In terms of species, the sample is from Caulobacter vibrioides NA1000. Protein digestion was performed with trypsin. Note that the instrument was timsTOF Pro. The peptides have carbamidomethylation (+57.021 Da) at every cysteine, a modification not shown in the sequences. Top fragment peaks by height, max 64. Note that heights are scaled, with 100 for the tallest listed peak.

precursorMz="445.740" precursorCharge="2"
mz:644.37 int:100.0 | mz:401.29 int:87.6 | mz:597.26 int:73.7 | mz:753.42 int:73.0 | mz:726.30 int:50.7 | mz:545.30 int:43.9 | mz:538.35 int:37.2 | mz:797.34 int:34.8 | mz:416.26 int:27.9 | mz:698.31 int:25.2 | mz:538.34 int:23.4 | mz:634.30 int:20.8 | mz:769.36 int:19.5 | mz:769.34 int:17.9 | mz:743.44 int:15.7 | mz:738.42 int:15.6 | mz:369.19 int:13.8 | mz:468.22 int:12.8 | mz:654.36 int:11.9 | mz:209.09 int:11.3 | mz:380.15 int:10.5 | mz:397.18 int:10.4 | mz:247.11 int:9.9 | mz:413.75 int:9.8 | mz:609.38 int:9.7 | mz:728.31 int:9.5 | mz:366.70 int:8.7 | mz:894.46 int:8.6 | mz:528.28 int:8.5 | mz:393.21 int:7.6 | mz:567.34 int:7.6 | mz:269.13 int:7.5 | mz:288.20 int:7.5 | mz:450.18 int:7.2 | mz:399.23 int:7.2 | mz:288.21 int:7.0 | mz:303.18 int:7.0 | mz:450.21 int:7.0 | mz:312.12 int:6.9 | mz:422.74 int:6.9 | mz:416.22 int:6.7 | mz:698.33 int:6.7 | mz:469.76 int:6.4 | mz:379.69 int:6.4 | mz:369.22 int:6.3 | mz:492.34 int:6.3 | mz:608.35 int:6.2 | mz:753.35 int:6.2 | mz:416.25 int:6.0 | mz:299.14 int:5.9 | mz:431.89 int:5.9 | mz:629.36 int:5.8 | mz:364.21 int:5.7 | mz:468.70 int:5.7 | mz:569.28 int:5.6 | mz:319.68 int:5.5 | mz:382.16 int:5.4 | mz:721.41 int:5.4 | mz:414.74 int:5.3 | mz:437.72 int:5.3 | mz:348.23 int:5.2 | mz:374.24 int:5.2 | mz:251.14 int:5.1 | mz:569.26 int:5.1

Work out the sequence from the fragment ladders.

Precursor at m/z 445.740 and 2+, hence neutral mass 889.465 Da.

From a start of water plus a proton (19.018), the y ions read from the C-terminal end:
y2 303.18: +284.16 = tentatively Q + R, order unknown
y3 416.26: +113.08 = L/I
y4 545.30: +129.04 = E
y5 644.37: +99.07 = V
y6 743.44: +99.07 = V
Difference between MH+ and the last y ion: 147.03 = M(+15.99)

Combined: M[+15.9949]VVEL[gap 284.16]. These steps give only the mass of each gap. Each L may be isoleucine.

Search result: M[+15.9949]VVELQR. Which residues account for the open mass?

284.16: QR, 284.160 by calculation
Total: 889.469 Da calculated, 889.465 Da from the precursor.

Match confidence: 99%
Fragment annotation:
* 303.18 = y2
* 416.26 = y3
* 545.30 = y4
* 644.37 = y5
* 743.44 = y6
* 247.11 = b2
* 399.23 = y3-17
* 528.28 = y4-17